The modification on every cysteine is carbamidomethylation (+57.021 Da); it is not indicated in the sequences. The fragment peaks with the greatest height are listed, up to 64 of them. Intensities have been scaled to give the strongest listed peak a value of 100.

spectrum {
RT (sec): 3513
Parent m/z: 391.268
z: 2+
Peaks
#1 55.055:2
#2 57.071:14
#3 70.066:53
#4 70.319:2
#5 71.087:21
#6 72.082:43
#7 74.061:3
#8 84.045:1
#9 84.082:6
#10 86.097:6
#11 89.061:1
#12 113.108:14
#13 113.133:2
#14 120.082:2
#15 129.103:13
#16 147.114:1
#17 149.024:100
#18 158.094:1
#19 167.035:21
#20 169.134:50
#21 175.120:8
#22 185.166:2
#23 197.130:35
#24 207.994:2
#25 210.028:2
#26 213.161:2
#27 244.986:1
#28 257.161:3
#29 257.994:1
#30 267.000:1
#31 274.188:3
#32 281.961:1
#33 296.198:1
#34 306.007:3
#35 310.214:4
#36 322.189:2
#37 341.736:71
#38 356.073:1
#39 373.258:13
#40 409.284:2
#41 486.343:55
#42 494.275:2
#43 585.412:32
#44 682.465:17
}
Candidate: VPVLVVR
Confidence in the match: very strong
PTMs: none; Molecular formula: C37H68N10O8
Fragment matches: 70.066 is Imm-P | 72.082 is Imm-V | 86.097 is Imm-L/I | 158.094 is y1-NH3 | 169.134 is a2 | 175.120 is y1 | 185.166 is internal-VL-CO | 197.130 is b2 | 213.161 is internal-VL | 257.161 is y2-NH3 | 274.188 is y2 | 296.198 is b3 | 310.214 is internal-PVL | 341.736 is y6++ | 373.258 is y3 | 409.284 is b4 | 486.343 is y4 | 585.412 is y5 | 682.465 is y6

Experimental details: The peptides result from digestion with trypsin. Analysis was carried out on Q Exactive.